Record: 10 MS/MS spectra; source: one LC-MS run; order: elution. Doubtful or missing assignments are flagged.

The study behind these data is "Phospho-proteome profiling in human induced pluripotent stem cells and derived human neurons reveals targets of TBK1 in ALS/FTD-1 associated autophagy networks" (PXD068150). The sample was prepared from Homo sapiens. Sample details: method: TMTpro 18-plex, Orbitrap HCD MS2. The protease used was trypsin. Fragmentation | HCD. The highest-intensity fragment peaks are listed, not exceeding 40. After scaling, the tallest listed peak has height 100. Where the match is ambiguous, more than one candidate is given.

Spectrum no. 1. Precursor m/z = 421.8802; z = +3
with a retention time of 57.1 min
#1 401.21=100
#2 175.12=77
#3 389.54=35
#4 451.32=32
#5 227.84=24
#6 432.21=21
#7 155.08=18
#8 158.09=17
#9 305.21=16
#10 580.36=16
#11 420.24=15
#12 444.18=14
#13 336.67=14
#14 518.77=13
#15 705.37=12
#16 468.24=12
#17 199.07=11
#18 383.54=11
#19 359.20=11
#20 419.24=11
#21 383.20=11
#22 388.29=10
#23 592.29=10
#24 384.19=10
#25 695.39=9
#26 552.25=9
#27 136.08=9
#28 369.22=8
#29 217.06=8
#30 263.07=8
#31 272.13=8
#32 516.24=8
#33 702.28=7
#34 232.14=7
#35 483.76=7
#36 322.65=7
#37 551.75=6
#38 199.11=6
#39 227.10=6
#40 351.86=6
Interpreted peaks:
175.12	y1 +R
401.21	y3 +PE
516.24	y4 +D
336.67	y5^2 +R
420.24	b1 +(tmtpro)-D
592.29	b3 +GD
432.21	b5^2 +RD
158.09	y1-NH3
383.20	y3-H2O
384.19	y3-NH3
199.11	internal PE-CO
227.10	internal PE
272.13	internal DR
444.18	internal GDRD
305.21	tag ion
Match: (tmtpro)-DGDRDPER - very strong
Theoretical neutral mass: 1262.6176 Da | Intensity explained: 52%

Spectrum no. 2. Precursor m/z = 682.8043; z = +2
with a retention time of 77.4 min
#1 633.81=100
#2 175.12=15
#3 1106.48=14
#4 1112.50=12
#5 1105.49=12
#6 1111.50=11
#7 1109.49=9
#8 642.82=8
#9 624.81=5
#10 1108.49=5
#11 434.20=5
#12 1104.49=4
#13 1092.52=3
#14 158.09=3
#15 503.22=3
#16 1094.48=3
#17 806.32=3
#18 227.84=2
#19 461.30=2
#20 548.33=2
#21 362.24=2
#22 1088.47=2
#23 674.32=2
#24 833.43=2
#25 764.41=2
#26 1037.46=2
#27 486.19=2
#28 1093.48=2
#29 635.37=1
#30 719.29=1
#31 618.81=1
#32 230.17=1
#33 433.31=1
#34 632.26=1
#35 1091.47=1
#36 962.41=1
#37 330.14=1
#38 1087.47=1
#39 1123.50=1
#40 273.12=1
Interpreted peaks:
175.12	y1 +R
434.20	y4 +SGD
362.24	b1 +(tmtpro)-G
461.30	b2 +V
548.33	b3 +S
635.37	b4 +S
764.41	b5 +E
158.09	y1-NH3
273.12	y2-NH3
330.14	y3-NH3
503.22	y5-H3PO4
632.26	y6-H3PO4
719.29	y7-H3PO4
806.32	y8-H3PO4
833.43	b6-H3PO4
1092.52	b9-H3PO4
433.31	a2
633.81	parent-H3PO4^2
Match: (tmtpro)-GVSSES(ph)SGDR - very strong
Theoretical neutral mass: 1363.5941 Da | Intensity explained: 60%

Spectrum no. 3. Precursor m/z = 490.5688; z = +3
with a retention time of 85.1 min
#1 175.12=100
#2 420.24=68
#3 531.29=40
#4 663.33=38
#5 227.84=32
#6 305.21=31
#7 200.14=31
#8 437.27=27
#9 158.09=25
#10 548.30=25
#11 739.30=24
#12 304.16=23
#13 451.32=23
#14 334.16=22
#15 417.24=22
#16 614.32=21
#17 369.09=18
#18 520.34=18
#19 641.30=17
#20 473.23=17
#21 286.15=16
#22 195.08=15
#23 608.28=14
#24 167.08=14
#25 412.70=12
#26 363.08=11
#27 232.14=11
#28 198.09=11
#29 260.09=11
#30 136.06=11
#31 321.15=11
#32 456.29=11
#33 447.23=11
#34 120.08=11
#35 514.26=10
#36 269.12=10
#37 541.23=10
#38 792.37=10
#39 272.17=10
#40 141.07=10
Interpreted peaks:
175.12	y1 +R
304.16	y2 +E
417.24	y3 +L
531.29	y4 +N
420.24	b1 +(tmtpro)-D
548.30	b2 +Q
663.33	b3 +D
792.37	b4 +E
158.09	y1-NH3
286.15	y2-H2O
514.26	y4-NH3
614.32	y5-CH4SO
305.21	tag ion
Match: (tmtpro)-DQDEM(ox)NLER - very strong
Theoretical neutral mass: 1468.6789 Da | Intensity explained: 50%

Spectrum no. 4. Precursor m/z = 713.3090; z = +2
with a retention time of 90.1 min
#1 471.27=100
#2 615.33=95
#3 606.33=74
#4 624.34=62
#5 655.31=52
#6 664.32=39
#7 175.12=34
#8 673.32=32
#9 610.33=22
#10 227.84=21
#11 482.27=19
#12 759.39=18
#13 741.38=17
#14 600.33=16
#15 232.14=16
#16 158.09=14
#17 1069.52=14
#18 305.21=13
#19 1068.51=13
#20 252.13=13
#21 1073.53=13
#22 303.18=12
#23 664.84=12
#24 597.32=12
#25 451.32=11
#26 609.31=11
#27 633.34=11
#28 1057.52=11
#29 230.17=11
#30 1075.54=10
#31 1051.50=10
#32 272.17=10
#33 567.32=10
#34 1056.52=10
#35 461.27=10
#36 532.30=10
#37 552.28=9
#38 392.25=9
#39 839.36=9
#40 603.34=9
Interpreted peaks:
175.12	y1 +R
232.14	y2 +G
303.18	y3 +A
471.27	y5 +PA
392.25	b1 +(tmtpro)-S
158.09	y1-NH3
461.27	b2-H3PO4
532.30	b3-H3PO4
603.34	b4-H3PO4
664.32	parent-H3PO4^2
305.21	tag ion
Match: (tmtpro)-SS(ph)AASS(ph)PAAGR - moderate; alternatively (tmtpro)-SS(ph)AAS(ph)SPAAGR - very weak
Too few site-determining ions to place the modification firmly.

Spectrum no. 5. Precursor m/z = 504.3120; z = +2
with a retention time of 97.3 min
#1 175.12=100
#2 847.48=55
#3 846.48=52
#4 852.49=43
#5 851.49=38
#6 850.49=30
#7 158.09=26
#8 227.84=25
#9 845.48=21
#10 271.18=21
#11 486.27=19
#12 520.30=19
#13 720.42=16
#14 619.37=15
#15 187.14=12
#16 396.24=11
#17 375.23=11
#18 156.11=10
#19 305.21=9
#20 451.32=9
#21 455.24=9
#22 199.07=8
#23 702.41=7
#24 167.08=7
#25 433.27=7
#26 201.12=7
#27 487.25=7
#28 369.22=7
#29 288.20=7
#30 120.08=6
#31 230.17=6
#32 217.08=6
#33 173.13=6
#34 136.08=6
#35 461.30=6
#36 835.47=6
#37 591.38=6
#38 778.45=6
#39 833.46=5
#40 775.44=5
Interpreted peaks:
175.12	y1 +R
288.20	y2 +L
433.27	b2 +(tmtpro)-GA
520.30	b3 +S
619.37	b4 +V
720.42	b5 +T
158.09	y1-NH3
271.18	y2-NH3
702.41	b5-H2O
591.38	a4
305.21	tag ion
Match: (tmtpro)-GASVTLR - strong; alternatively (tmtpro)-SAGVTLR - very weak
More than one sequence is compatible with the scan.
Theoretical neutral mass: 1006.6096 Da | Intensity explained: 34%

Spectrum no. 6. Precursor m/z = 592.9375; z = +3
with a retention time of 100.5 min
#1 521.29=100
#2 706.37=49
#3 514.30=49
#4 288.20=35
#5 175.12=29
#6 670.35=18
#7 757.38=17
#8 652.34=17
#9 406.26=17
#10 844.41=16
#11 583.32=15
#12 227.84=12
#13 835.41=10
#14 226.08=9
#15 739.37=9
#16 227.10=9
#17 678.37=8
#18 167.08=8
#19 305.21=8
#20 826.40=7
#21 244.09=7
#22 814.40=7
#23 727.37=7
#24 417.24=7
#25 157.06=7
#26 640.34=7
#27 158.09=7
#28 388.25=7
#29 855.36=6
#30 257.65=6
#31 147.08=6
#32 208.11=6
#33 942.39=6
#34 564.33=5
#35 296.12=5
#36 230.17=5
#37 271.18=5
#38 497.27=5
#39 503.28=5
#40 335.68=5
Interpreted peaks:
175.12	y1 +R
288.20	y2 +I
417.24	y3 +E
514.30	y4 +P
257.65	y4^2
855.36	y7 +SSS(ph)
942.39	y8 +S
406.26	b1 +(tmtpro)-T
521.29	b2 +D
706.37	b4 +AN
835.41	b5 +E
158.09	y1-NH3
271.18	y2-NH3
497.27	y4-NH3
583.32	y5-H3PO4
670.35	y6-H3PO4
335.68	y6-H3PO4^2
757.38	y7-H3PO4
844.41	y8-H3PO4
503.28	b2-H2O
564.33	a3
678.37	a4
226.08	internal NE-H2O
227.10	internal PE
244.09	internal NE
305.21	tag ion
Match: (tmtpro)-TDANESSSS(ph)PEIR - very strong
Theoretical neutral mass: 1775.7899 Da | Intensity explained: 81%

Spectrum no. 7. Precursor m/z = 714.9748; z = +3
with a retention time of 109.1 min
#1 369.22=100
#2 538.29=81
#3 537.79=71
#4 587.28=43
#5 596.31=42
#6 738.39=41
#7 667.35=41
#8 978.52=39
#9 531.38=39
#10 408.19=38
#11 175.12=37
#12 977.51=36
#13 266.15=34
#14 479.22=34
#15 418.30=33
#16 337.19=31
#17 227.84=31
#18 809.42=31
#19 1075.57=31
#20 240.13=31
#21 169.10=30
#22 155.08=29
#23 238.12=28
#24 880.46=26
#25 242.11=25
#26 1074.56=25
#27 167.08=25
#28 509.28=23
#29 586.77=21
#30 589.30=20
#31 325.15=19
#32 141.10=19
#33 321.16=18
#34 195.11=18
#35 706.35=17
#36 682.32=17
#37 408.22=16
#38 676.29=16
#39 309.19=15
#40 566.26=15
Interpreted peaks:
175.12	y1 +R
676.29	y6
418.30	b1 +(tmtpro)-L
531.38	b2 +I
682.32	parent-H3PO4^3
Match: (tmtpro)-LIHGEDSDS(ph)EGEEEGR - weak; alternatively (tmtpro)-LIHGEDS(ph)DSEGEEEGR - weak
Too few site-determining ions to place the modification firmly.

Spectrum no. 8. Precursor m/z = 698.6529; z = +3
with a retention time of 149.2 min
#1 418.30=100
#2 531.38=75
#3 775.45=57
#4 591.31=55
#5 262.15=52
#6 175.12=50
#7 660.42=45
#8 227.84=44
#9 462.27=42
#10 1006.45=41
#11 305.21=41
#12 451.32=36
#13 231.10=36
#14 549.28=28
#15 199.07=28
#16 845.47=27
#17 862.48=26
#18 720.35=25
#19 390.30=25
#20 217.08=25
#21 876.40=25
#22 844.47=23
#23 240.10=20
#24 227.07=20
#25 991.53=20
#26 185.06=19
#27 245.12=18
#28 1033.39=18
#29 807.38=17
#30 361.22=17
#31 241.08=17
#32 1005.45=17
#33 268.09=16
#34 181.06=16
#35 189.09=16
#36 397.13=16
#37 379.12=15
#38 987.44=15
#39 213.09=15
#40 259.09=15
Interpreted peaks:
175.12	y1 +R
262.15	y2 +S
361.22	y3 +V
462.27	y4 +T
591.31	y5 +E
720.35	y6 +E
807.38	y7 +S
418.30	b1 +(tmtpro)-L
531.38	b2 +L
660.42	b3 +E
775.45	b4 +D
862.48	b5 +S
991.53	b6 +E
245.12	y2-NH3
876.40	y8-H3PO4
1005.45	y9-H3PO4
844.47	b5-H2O
390.30	a1
189.09	internal SE-CO
199.07	internal SE-H2O
213.09	internal ET-H2O
217.08	internal SE
231.10	internal ET
241.08	internal EE-H2O
259.09	internal EE
305.21	tag ion
Match: (tmtpro)-LLEDSEES(ph)SEETVSR - strong
Theoretical neutral mass: 2092.9374 Da | Intensity explained: 73%

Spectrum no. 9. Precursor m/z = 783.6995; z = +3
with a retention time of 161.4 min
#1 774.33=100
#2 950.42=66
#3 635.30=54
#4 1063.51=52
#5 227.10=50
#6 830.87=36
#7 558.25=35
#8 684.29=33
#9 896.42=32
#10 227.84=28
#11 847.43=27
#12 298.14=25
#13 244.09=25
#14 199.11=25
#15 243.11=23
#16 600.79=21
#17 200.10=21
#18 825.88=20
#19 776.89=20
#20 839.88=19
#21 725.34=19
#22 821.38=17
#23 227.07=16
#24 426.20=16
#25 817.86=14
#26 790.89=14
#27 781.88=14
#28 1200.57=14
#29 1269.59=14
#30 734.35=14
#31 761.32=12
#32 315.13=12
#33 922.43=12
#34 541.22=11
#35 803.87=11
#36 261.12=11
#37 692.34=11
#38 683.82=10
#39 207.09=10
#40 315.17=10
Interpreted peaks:
261.12	y2 +QN
558.25	y5 +PEA
692.34	b3 +(tmtpro)-EEE
821.38	b4 +E
950.42	b5 +E
1063.51	b6 +I
1200.57	b7 +H
600.79	b7^2
684.29	b8^2 +S(ph)
839.88	b11^2 +PTL
896.42	b12^2 +L
243.11	y2-H2O
244.09	y2-NH3
315.13	y3-NH3
541.22	y5-NH3
1269.59	b8-H3PO4
635.30	b8-H3PO4^2
683.82	b9-H3PO4^2
734.35	b10-H3PO4^2
774.33	b10-H2O^2
790.89	b11-H3PO4^2
830.87	b11-H2O^2
847.43	b12-H3PO4^2
922.43	a5
199.11	internal PT
200.10	internal AQ
227.10	internal PE
298.14	internal PEA
426.20	internal PEAQ
Match: (tmtpro)-EEEEEIHS(ph)PTLLPEAQN - very strong
Theoretical neutral mass: 2348.0746 Da | Intensity explained: 82%

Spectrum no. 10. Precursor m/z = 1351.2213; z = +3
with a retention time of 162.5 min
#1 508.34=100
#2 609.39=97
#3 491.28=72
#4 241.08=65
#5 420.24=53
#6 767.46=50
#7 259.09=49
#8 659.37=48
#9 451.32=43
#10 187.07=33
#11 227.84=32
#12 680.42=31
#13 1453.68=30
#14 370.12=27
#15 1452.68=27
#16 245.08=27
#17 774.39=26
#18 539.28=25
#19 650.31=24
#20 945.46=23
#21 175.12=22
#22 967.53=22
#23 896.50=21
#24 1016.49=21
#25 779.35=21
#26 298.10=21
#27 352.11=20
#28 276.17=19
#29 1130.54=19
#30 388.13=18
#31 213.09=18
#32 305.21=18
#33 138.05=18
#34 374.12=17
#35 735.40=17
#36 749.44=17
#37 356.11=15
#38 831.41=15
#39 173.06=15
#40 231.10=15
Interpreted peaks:
175.12	y1 +R
276.17	y2 +T
650.31	y6
779.35	y7 +E
539.28	b2 +(tmtpro)-SM(ox)
735.40	b4 +PV
1452.68	b11
305.21	tag ion
1453.68	b11 isotope
Match: (tmtpro)-SM(ox)PVSLEDSGEPTSC(cam)PATDAETAS(ph)EGS(ph)VESASETR - very weak; alternatively (tmtpro)-SM(ox)PVSLEDSGEPTS(ph)C(cam)PATDAETASEGS(ph)VESASETR - very weak; alternatively (tmtpro)-SM(ox)PVSLEDSGEPTSC(cam)PATDAET(ph)ASEGS(ph)VESASETR - very weak; alternatively (tmtpro)-SM(ox)PVSLEDSGEPTS(ph)C(cam)PATDAETAS(ph)EGSVESASETR - very weak
Too few site-determining ions to place the modification firmly.